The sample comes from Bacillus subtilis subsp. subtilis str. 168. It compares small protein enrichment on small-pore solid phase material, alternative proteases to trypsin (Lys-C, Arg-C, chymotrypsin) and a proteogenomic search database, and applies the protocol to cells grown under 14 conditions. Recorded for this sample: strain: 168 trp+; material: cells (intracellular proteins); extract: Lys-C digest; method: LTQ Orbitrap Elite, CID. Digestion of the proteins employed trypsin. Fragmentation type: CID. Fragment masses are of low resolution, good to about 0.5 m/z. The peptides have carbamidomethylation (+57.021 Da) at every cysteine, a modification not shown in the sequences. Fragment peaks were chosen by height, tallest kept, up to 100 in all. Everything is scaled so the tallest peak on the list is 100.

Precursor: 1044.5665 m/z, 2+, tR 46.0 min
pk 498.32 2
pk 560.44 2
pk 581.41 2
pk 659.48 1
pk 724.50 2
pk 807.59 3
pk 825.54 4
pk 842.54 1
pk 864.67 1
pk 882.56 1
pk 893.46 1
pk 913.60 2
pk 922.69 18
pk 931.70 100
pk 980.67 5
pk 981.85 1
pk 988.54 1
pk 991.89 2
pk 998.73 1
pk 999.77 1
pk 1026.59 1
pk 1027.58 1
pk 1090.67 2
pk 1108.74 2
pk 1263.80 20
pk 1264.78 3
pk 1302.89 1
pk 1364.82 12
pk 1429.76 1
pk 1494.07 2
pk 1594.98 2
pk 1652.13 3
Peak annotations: 560.44 is y5, 659.48 is y6 +V, 980.67 is y9 +SAY, 1263.80 is y12 +PSV, 1364.82 is y13 +T, 1652.13 is y16 +GTE, 931.70 is y18++ +PI, 724.50 is b7, 825.54 is b8 +T, 922.69 is b9 +P, 1108.74 is b11 +SV, 807.59 is b8-H2O, 981.85 is y9 M+1, 1264.78 is y12 M+1
Candidate: IIPIGTETPSVSAYVADVQK (high)
PTMs: none; Calculated mass: 2087.1150 Da; Precursor error: +1.6 ppm; Organism: Bacillus subtilis; Precursor neutral mass: 2087.118 Da